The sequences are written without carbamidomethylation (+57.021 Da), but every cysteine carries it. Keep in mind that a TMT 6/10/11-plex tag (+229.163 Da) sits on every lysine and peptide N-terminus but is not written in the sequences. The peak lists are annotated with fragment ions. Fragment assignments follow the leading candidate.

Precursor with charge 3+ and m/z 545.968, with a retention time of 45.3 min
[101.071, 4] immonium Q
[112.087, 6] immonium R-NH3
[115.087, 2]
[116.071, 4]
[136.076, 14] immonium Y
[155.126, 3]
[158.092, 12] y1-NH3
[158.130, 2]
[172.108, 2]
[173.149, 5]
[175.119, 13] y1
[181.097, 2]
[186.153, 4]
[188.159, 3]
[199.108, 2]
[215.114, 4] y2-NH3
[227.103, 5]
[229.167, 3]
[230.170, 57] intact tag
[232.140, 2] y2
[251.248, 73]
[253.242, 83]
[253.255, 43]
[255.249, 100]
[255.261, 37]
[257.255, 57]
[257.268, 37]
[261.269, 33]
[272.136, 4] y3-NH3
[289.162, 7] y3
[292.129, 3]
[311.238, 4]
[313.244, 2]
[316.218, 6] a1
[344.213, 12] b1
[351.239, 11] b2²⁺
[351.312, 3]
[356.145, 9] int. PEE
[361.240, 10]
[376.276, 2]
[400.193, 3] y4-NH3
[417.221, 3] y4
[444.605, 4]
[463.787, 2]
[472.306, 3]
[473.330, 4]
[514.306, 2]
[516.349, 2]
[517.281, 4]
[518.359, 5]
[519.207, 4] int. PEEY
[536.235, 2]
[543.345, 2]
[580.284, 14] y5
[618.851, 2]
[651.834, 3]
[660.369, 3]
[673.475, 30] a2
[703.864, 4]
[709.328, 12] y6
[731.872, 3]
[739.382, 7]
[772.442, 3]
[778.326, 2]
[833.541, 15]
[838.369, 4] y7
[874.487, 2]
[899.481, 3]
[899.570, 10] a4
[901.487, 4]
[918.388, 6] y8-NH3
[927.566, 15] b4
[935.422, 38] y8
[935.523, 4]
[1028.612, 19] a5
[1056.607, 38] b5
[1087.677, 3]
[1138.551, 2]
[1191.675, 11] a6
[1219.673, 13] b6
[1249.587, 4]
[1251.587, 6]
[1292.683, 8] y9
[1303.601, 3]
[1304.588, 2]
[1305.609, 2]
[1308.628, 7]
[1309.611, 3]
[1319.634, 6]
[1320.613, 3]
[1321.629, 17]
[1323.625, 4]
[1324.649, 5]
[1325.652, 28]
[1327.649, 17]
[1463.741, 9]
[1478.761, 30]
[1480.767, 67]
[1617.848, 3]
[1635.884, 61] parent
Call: NKPEEYQGGR
Match probability: 99%
Other possibilities: none close
Formula: C65[13C]8H116N18[15N]2O22
Calculated mass: 1634.8782 Da
Bond coverage: 9 of 9
From protein: Protein disulfide-isomerase A6 (A0A3Q2C8E9)
Protein positions: 109-118
Protein's organism: Cyprinodon variegatus
Neutral mass: 1634.882 Da

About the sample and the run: Organism: Cyprinodon variegatus. Sample details: run type: fraction series; material: liver; sex: male; TMT mix: 5 ethinyl estradiol 100 ng/L pools and 5 solvent control (DMSO) pools; time: 7 days exposure. The enzyme used for digestion was trypsin. Which instrument? LTQ Orbitrap Elite.